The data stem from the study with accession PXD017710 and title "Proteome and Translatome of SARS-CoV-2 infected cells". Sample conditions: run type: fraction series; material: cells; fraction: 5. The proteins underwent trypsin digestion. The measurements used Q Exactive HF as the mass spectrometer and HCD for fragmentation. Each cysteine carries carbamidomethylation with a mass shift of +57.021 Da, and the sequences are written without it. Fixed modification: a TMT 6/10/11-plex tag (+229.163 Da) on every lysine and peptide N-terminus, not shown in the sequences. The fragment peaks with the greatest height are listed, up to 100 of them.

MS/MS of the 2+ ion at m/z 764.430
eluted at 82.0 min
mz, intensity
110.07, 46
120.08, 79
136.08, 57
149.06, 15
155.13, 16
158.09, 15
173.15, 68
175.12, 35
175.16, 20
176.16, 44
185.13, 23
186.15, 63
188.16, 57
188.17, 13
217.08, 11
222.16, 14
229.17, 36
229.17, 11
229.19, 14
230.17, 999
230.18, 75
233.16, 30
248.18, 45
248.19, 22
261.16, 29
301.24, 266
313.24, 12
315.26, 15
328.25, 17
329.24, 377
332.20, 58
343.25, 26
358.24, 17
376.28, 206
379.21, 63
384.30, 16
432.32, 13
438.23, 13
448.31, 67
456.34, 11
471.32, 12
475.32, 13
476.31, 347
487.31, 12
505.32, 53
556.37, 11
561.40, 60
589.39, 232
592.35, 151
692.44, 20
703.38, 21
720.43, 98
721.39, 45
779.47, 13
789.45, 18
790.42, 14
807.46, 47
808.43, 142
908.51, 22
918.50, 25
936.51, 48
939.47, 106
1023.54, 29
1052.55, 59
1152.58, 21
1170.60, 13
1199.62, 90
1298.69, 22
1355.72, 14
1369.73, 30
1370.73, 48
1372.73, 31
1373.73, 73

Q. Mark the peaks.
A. 376.28 [y1] | 505.32 [y2] | 592.35 [y3] | 721.39 [y4] | 808.43 [y5] | 939.47 [y6] | 1052.55 [y7] | 1199.62 [y8] | 329.24 [b1] | 476.31 [b2] | 589.39 [b3] | 720.43 [b4] | 807.46 [b5] | 936.51 [b6] | 1023.54 [b7] | 1152.58 [b8] | 487.31 [y2-H2O] | 703.38 [y4-H2O] | 790.42 [y5-H2O] | 789.45 [b5-H2O] | 918.50 [b6-H2O] | 301.24 [a1] | 448.31 [a2] | 561.40 [a3] | 692.44 [a4] | 779.47 [a5] | 908.51 [a6] | 217.08 [int(SE)] | 233.16 [int(FL-CO)] | 261.16 [int(FL)] | 120.08 [imm(F)] | 230.17 [intact tag]

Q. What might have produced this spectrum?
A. VFLMSESEK
Conf.: 0.99

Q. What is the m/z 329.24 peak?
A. The annotation at m/z 329.24 is b1, which stands for the first residue (V), charge 1+.

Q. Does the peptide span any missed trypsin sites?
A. The peptide contains none.

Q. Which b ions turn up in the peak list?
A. b1, b2, b3, b4, b5, b6, b7 and b8.